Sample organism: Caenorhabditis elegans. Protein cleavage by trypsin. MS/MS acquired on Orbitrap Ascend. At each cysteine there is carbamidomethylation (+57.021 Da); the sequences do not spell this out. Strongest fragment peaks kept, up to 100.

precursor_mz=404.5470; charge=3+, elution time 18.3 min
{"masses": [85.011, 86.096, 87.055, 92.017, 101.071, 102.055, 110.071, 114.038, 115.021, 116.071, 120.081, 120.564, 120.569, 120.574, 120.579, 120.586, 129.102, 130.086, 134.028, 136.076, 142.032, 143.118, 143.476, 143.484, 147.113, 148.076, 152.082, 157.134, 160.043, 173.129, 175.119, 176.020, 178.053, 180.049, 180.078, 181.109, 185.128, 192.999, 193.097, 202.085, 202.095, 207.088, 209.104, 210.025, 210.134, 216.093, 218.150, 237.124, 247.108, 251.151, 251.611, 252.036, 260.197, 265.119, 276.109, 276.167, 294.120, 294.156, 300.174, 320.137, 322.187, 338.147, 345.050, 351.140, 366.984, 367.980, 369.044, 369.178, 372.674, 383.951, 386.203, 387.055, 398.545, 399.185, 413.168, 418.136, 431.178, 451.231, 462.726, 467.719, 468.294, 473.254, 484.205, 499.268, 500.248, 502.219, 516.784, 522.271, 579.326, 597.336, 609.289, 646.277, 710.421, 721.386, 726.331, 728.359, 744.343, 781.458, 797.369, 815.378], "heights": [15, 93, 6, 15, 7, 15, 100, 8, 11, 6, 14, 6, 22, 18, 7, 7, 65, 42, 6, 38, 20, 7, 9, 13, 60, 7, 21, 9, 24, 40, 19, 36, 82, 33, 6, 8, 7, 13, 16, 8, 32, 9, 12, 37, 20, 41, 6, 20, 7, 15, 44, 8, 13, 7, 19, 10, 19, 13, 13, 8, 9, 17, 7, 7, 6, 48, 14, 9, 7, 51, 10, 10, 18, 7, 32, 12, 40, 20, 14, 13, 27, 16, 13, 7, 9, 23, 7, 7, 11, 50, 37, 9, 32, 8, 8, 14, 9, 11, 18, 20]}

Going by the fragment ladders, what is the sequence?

The precursor's neutral mass is 1210.619 Da, given m/z 404.5470 and charge 3+.

Here is the y series, read from the C-terminus and starting from water plus a proton (19.018):
y1 147.113: +128.095 = K
y2 260.197: +113.084 = L/I
y4 468.294: +208.097 = maybe A + H; order not shown
y5 597.336: +129.042 = E
y6 710.421: +113.085 = L/I
y7 781.458: +71.037 = A
What is left from the last y ion to MH+: 430.17 = an unassigned stretch

b ions, from the N-terminus, starting at a proton (1.007):
b1 180.078: +179.071 = H with the terminal +42.01
b2 294.120: +114.042 = N
b3 431.178: +137.058 = H
b4 502.219: +71.041 = A
b6 744.343: +242.124 = maybe E + L/I, or K + N; order not shown
b7 815.378: +71.035 = A
Between the last b ion and the whole peptide (MH+ - H2O): 378.24 = an unassigned stretch

The complement of y 260.197 lies 137.06 from b 815.378: H

[Acetyl]-HNHALEAHLK matches; calculated mass 1210.621 Da. The masses do not tell L from I, so that choice is not read from the ladders.

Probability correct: 90%
Peak identities: [(86.096, "imm L/I"), (87.055, "imm N"), (102.055, "imm E"), (110.071, "imm H"), (129.102, "y1-H2O"), (130.086, "y1-NH3"), (147.113, "y1"), (152.082, "a1"), (157.134, "int. AL-CO"), (180.078, "b1"), (181.109, "int. HA-CO"), (185.128, "int. AL"), (207.088, "b3-H2O 2+"), (209.104, "int. HA"), (216.093, "b3 2+"), (251.151, "int. HL"), (251.611, "b4 2+"), (260.197, "y2"), (276.109, "b2-H2O"), (294.120, "b2"), (320.137, "int. EAH-H2O"), (322.187, "int. HAL"), (338.147, "int. EAH"), (372.674, "b6 2+"), (398.545, "p-H2O 3+"), (399.185, "b7-H2O 2+"), (413.168, "b3-H2O"), (431.178, "b3"), (451.231, "int. HALE"), (467.719, "b8-H2O 2+"), (468.294, "y4"), (484.205, "b4-H2O"), (502.219, "b4"), (516.784, "y9 2+"), (579.326, "y5-H2O"), (597.336, "y5"), (710.421, "y6"), (726.331, "b6-H2O"), (744.343, "b6"), (781.458, "y7"), (797.369, "b7-H2O"), (815.378, "b7")]